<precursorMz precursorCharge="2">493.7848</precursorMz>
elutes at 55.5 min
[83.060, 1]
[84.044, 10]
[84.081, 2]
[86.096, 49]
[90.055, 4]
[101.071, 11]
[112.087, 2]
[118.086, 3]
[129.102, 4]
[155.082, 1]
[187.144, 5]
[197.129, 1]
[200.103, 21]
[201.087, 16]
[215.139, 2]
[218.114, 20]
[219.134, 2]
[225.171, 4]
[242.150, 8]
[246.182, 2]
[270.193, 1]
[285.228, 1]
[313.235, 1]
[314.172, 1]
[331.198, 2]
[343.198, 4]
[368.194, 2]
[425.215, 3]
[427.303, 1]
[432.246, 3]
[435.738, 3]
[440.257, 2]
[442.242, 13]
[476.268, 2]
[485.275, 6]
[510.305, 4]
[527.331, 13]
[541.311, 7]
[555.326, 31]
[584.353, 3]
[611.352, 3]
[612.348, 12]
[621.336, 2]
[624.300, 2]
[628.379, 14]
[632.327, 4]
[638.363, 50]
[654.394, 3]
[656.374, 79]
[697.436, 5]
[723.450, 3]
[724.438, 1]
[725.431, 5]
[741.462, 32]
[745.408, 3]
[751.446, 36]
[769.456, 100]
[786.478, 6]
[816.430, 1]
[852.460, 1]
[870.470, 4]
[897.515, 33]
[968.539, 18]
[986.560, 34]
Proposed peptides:
* RIDGITIQA | 0.99
Mods: none
Formula: C42H75N13O14
Error: -0.6 ppm
Species: Homo sapiens
Precursor neutral mass: 985.555 Da
Assigned peaks:
90.06  y1
218.11  y2
331.20  y3
432.25  y4
270.19  b2
442.24  b4
555.33  b5
656.37  b6
769.46  b7
897.52  b8
200.10  y2-18
201.09  y2-17
314.17  y3-17
368.19  b3-17
425.22  b4-17
638.36  b6-18
751.45  b7-18
440.26  b8-18^2+
527.33  a5
628.38  a6
741.46  a7
485.28  parent-17^2+
986.56  parent
187.14  internal IT-28
197.13  internal IT-18
215.14  internal IT
242.15  internal IQ
343.20  internal TIQ
84.04  imm(Q-17)
86.10  imm(L/I)
101.07  imm(Q)
112.09  imm(R-17)

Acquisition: The sample was sourced from Homo sapiens. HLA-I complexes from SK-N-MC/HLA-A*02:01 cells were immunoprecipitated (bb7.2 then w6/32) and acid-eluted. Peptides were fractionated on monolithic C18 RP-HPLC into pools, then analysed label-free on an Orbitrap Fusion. Recorded for this sample: run type: fraction series; strain: SK-N-MC expressing HLA-A*02:01; material: cells; health: Ewing sarcoma; treatment: untreated; extract: HLA class I peptides (bb7.2 immunoprecipitation); fraction: 9. A protease was not used on the sample before the peptides were measured. Acquisition was done on Orbitrap Fusion.